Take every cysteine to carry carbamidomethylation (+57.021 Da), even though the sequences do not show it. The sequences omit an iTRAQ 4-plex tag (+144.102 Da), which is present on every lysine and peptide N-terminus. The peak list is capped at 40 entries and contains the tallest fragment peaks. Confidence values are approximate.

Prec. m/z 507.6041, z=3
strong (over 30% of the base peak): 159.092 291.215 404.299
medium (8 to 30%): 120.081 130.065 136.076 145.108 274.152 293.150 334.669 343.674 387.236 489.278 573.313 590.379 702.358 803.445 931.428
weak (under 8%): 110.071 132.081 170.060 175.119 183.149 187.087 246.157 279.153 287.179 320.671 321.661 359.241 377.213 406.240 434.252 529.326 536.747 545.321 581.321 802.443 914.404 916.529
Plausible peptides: {"EIWENDWLK": 0.99}
Mods: only the fixed ones
Elemental formula: C66[13C]6H105N15[15N]2O19
Monoisotopic mass: 1519.7915 Da
Precursor error: -0.7 ppm
Bonds covered: 7 of 8
From protein: Coiled-coil domain-containing protein 83 (Ccdc83, Q9D4V3)
Location: 214-222
Stretches of unproven order: N5-D6
Matched peaks:
291.215 → y1
404.299 → y2
159.092 → imm(W)
387.236 → b2
274.152 → b1
702.358 → b4
931.428 → b6
145.108 → tag ion
590.379 → y3
573.313 → b3
545.321 → a3
246.157 → a1
359.241 → a2
287.179 → y3-NH3 2+
914.404 → b6-NH3

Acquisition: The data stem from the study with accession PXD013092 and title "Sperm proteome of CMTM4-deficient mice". Taxon: Mus musculus. Recorded for this sample: material: sperm; itraq mix: Cmtm4 knockout and wild type. Proteolysis: trypsin. Acquired on Q Exactive.